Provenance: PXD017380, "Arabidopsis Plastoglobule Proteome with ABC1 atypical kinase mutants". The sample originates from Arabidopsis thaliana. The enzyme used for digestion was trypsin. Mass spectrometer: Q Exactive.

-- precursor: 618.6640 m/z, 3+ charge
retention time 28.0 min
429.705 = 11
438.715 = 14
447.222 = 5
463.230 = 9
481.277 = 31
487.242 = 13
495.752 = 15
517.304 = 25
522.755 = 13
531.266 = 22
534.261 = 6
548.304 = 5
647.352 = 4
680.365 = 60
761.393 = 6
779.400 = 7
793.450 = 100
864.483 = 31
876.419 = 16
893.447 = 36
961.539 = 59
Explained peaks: y5 (517.304), y6 (680.365), y7 (793.450), y8 (864.483), y9 (961.539), y9++ (481.277), b6 (779.400), b7 (893.447), b7++ (447.222), b8++ (495.752), b9++ (531.266), b6-H2O (761.393), b7-NH3 (876.419), b7-NH3++ (438.715), b8-NH3++ (487.242), b9-NH3++ (522.755)
Hits:
1. KEKYETNPALYGELAK 90%
Formula: C84H132N20O27; Monoisotopic mass: 1852.9571 Da; Residues the ladder does not order: K1-T6, G12-K16